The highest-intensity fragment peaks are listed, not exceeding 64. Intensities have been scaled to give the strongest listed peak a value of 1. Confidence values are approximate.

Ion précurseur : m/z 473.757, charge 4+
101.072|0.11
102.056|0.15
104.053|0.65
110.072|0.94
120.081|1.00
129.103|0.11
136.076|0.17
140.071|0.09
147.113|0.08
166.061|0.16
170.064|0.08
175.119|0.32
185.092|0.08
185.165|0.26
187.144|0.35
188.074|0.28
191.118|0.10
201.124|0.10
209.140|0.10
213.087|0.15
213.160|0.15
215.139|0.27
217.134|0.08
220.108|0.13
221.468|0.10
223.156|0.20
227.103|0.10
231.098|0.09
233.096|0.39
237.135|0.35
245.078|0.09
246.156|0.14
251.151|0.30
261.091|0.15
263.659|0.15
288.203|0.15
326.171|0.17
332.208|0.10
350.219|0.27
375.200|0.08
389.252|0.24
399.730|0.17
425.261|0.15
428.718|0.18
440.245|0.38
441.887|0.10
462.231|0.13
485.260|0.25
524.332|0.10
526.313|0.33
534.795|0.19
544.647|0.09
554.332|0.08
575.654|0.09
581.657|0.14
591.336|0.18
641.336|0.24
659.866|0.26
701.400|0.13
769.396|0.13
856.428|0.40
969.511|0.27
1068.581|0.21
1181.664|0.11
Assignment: METLVHLVLSQDHTIR (high, 99%)
PTMs: none
Chemical formula: C82H138N24O25S
Theoretical neutral mass: 1890.9986 Da
Matched intensity: 68%
Protein: Ras association domain-containing protein 10 (RASSF10, A6NK89)
Species: Homo sapiens
Neutral mass: 1890.999 Da
Labelled peaks:
  175.119 y1 +R
  288.203 y2 +I
  389.252 y3 +T
  526.313 y4 +H
  263.659 y4²⁺
  641.336 y5 +D
  769.396 y6 +Q
  856.428 y7 +S
  428.718 y7²⁺
  969.511 y8 +L
  485.260 y8²⁺
  1068.581 y9 +V
  534.795 y9²⁺
  1181.664 y10 +L
  591.336 y10²⁺
  659.866 y11²⁺ +H
  440.245 y11³⁺
  544.647 y14³⁺ +TLV
  261.091 b2 +ME
  233.096 a2
  185.165 int. LV-CO
  187.144 int. TL-CO
  201.124 int. LS
  209.140 int. VH-CO
  213.087 int. ET-H2O
  213.160 int. LV
  215.139 int. TL
  223.156 int. HL-CO
  231.098 int. ET
  237.135 int. VH
  251.151 int. HL
  350.219 int. LVH
  101.072 immonium Q
  102.056 immonium E
  104.053 immonium M
  110.072 immonium H

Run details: The sample under study is from Homo sapiens. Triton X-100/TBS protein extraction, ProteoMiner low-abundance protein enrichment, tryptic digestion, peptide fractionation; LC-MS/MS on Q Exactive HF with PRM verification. Sample details: material: bladder tissue; method: LC-MS/MS, Q Exactive HF. Protease used: trypsin. Fragmentation used: HCD.